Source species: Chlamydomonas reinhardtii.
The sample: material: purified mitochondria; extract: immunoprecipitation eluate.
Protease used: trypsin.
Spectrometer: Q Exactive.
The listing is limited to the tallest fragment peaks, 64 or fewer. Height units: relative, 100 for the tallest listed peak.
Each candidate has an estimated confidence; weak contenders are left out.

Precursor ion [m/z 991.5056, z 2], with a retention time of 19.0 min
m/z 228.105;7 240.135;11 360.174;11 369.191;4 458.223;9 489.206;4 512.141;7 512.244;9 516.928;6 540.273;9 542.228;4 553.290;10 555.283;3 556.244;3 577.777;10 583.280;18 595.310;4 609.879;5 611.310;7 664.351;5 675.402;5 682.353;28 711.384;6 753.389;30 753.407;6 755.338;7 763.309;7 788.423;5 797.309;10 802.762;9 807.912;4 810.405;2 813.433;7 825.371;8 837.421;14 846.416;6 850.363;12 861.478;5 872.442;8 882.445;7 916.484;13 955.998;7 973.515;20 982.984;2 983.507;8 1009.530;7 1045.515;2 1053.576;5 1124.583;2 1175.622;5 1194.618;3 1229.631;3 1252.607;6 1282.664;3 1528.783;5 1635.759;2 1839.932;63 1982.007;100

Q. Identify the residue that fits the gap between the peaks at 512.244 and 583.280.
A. The gap equals 71.036 and corresponds to alanine (A), which has a residue mass of 71.037.

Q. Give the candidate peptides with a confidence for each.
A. AAPAGSGAVAGAGAGGAGGGAAQSKL - very high

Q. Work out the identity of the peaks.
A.
240.135: b3
512.244: b7
583.280: b8
664.351: b9-H2O
682.353: b9
753.389: b10
788.423: y9
807.912: y21++
810.405: b11
916.484: y11
955.998: y25++
973.515: y12
982.984: precursor-NH3++
1229.631: y16
1282.664: y17-H2O
1635.759: b23
1839.932: y24
1982.007: precursor

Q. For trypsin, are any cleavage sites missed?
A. The missed-cleavage count is 1, with no cut after K25.

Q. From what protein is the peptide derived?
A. Glutathione S-transferase (CHLRE_05g247550v5, A0A2K3DS20), residues 275 to 300.